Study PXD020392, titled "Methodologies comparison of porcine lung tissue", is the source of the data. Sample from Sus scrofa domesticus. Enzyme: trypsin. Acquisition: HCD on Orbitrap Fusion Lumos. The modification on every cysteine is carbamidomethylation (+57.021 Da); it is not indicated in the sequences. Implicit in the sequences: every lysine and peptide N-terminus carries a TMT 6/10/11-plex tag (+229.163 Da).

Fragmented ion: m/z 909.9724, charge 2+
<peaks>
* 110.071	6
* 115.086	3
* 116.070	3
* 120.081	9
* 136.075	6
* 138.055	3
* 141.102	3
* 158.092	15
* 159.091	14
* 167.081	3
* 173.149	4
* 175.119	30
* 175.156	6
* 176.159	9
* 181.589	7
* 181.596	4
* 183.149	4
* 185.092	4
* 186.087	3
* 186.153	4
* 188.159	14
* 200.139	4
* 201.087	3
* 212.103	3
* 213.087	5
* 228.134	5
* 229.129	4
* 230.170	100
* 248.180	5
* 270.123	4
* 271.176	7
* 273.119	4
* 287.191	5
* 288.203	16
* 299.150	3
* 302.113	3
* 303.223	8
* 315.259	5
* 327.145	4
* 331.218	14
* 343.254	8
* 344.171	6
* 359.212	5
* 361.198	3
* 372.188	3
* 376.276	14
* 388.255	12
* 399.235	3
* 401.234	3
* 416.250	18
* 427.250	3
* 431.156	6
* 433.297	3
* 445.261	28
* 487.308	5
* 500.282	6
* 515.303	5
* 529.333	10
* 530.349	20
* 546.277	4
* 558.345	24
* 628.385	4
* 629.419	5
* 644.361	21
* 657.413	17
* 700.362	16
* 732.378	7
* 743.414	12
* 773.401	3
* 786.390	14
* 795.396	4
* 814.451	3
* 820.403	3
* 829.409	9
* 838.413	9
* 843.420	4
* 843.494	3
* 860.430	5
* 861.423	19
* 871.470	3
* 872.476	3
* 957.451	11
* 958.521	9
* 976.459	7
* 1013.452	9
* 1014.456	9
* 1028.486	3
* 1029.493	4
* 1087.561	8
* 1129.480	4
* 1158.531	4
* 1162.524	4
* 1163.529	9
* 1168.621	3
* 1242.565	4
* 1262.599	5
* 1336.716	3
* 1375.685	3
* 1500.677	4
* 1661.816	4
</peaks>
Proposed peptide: TNLVWDEVSGQWR (almost certain)
Mods: only the fixed ones | Intensity explained: 44% | Cleavages seen: 10 of 12 | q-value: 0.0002 | Order not fixed by the main ion series: V8-S9, G10-Q11
Peak annotations: 158.09: y1-NH3, 159.09: imm. W, 175.12: y1, 230.17: whole tag, 273.12: SGQ internal, 303.22: a1, 331.22: b1, 344.17: y2-NH3, 361.20: y2, 372.19: VSGQ internal, 427.25: b2-H2O, 431.16: WDE internal, 445.26: b2, 530.35: a3, 546.28: y4, 558.35: b3, 629.42: a4, 657.41: b4, 732.38: y6, 843.49: b5, 861.42: y7, 958.52: b6, 1087.56: b7, 1162.52: y9, 1168.62: b8-H2O
Further peaks fit a co-eluting peptide: EGVIDAGTFQGSPAPPLPSVMSPSR, charge 3, m/z 909.47; its peaks: 515.30: b3, 628.39: b4, 743.41: b5, 814.45: b6, 860.43: y8, 871.47: b7